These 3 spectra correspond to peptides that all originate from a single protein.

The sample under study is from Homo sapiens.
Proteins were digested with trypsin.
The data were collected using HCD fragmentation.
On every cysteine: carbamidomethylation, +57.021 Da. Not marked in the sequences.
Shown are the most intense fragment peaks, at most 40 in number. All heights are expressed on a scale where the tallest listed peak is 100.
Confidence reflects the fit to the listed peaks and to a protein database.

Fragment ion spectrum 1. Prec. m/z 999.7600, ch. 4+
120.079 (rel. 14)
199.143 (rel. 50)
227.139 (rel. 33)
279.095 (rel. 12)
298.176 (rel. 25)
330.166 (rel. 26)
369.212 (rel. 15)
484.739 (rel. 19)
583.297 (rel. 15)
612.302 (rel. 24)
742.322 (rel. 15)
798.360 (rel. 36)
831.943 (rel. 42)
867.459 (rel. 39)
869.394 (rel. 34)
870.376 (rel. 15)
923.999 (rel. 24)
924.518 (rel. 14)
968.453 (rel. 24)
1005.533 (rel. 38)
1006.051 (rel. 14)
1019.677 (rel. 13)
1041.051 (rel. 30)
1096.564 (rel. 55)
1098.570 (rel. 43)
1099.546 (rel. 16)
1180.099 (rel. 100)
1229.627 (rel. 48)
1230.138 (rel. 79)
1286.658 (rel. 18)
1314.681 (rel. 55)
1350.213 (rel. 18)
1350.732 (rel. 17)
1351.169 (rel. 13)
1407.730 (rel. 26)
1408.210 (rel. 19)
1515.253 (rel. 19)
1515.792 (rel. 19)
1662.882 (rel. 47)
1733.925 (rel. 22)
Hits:
* (ac)-AIAANEADAVTLDAGLVYDAYLAPNNLKPVVAEFYGSK - 99%
Annotated peaks: {"120.079": "F immonium", "199.143": "a2", "227.139": "b2", "279.095": "int. YD", "298.176": "b3", "330.166": "int. TLD", "369.212": "b4", "583.297": "y5-H2O", "612.302": "b6", "798.360": "b8", "831.943": "y15 2+", "867.459": "y16 2+", "869.394": "b9", "923.999": "y17 2+", "968.453": "b10", "1005.533": "y18 2+", "1041.051": "y19 2+", "1096.564": "y10", "1098.570": "y20 2+", "1180.099": "y21 2+", "1229.627": "y22 2+", "1230.138": "y22 2+ iso1", "1314.681": "y24 2+", "1350.213": "y25 2+", "1407.730": "y26 2+", "1662.882": "y15", "1733.925": "y16"}

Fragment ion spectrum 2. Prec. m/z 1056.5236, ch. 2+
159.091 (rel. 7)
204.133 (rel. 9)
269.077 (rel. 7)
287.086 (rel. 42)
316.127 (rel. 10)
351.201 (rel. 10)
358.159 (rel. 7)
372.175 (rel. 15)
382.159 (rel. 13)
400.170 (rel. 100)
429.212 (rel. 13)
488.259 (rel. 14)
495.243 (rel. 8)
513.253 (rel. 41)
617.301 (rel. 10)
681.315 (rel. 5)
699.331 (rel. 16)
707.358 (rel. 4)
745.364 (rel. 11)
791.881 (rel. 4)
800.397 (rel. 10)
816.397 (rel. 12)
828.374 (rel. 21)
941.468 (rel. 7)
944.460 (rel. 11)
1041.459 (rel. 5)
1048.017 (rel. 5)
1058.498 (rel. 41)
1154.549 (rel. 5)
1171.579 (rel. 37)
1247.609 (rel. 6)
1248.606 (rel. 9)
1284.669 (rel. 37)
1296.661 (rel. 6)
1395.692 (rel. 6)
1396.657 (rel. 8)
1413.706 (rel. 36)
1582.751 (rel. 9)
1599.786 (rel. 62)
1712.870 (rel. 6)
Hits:
* (ac)-EDLIWELLNQAQEHFGK - 99%
Annotated peaks: {"159.091": "W immonium", "204.133": "y2", "269.077": "b2-H2O", "287.086": "b2", "316.127": "int. WE", "351.201": "y3", "372.175": "a3", "382.159": "b3-H2O", "400.170": "b3", "429.212": "int. IWE", "488.259": "y4", "495.243": "b4-H2O", "513.253": "b4", "617.301": "y5", "699.331": "b5", "707.358": "y12 2+", "745.364": "y6", "791.881": "y13-NH3 2+", "800.397": "y13 2+", "816.397": "y7", "828.374": "b6", "944.460": "y8", "1058.498": "y9", "1154.549": "y10-NH3", "1171.579": "y10", "1284.669": "y11", "1395.692": "y12-H2O", "1413.706": "y12", "1582.751": "y13-NH3", "1599.786": "y13", "1712.870": "y14"}

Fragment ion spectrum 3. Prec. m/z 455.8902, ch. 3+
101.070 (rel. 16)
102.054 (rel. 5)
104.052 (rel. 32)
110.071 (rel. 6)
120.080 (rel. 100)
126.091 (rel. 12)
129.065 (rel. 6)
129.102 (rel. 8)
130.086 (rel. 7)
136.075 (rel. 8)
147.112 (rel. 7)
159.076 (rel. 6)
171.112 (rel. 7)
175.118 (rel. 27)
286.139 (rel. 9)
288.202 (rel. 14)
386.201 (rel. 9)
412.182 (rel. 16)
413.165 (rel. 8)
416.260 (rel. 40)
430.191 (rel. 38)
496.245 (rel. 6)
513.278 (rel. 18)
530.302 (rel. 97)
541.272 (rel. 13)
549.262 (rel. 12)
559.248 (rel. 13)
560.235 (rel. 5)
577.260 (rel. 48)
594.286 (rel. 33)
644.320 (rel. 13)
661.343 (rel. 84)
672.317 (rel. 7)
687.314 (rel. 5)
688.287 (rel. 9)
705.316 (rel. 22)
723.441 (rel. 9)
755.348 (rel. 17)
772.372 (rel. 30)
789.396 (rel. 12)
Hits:
* (ac)-KDSGFQMNQLR - 99%
Annotated peaks: {"101.070": "Q immonium", "104.052": "M immonium", "120.080": "F immonium", "171.112": "b1", "175.118": "y1", "286.139": "b2", "288.202": "y2", "412.182": "b4-H2O", "413.165": "b4-NH3", "416.260": "y3", "430.191": "b4", "513.278": "y4-NH3", "530.302": "y4", "549.262": "a5", "559.248": "b5-H2O", "560.235": "b5-NH3", "577.260": "b5", "644.320": "y5-NH3", "661.343": "y5", "688.287": "b6-NH3", "705.316": "b6", "772.372": "y6-NH3", "789.396": "y6"}

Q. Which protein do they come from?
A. Serotransferrin (TF, P02787).

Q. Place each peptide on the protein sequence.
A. AIAANEADAVTLDAGLVYDAYLAPNNLKPVVAEFYGSK (70-107), KDSGFQMNQLR (122-132), EDLIWELLNQAQEHFGK (279-295).

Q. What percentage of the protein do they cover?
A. Coverage = 66/698 residues = 9%.